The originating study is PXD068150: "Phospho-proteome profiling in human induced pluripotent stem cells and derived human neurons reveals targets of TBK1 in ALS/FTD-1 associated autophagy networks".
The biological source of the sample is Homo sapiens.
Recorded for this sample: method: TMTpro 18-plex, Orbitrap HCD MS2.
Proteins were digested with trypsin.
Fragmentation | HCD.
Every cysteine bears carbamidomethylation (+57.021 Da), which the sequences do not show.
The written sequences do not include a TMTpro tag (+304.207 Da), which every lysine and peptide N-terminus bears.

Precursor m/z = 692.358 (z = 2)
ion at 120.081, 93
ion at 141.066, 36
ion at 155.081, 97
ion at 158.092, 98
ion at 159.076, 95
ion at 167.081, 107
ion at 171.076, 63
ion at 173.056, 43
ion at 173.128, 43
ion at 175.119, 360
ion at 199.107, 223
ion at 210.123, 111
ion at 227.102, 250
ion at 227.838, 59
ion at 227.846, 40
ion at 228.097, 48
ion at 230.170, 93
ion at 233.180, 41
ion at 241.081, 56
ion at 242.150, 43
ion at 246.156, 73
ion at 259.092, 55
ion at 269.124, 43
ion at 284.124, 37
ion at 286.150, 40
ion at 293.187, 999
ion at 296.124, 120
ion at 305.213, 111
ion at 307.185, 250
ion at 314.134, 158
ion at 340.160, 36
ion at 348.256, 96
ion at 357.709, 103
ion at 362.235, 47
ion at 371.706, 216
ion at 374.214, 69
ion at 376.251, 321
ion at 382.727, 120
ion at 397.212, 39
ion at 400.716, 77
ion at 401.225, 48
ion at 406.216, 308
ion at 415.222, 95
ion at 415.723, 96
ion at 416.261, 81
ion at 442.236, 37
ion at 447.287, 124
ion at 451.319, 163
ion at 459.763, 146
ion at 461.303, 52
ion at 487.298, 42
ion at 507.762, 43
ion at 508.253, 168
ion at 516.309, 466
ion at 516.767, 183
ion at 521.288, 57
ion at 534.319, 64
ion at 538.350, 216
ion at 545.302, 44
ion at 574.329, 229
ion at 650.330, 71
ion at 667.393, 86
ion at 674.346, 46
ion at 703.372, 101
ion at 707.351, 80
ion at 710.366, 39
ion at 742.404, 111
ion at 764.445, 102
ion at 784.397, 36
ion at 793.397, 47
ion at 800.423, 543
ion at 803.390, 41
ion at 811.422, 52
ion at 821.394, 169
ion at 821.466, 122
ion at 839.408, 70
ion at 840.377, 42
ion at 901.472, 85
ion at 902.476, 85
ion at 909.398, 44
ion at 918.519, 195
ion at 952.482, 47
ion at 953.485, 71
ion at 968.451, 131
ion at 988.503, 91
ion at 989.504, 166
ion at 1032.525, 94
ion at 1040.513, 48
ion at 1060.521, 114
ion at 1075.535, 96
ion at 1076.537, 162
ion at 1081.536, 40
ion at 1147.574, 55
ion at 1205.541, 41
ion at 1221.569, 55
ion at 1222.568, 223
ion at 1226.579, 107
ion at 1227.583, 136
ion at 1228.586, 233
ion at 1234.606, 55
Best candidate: FEEEELQR
Est. probability: 90%
Modified residues: only the fixed ones
Elemental formula: C54[13C]7H95N13[15N]2O21
Share of listed intensity explained: 12%
Bonds covered: 6 of 7
Protein: ATP-dependent RNA helicase DDX54 (DDX54, Q8TDD1)
Organism: Homo sapiens
Neutral mass: 1382.701 Da
Order not fixed by the main ion series: F1-E2
Annotated peaks: immonium F (120.081), y1-NH3 (158.092), y1 (175.119), y2-NH3 (286.150), whole tag (305.213), y3 (416.261), y4 (545.302), y5 (674.346), b3 (710.366), y6 (803.390), b4-H2O (821.394), b4 (839.408), b5 (968.451), b6 (1081.536)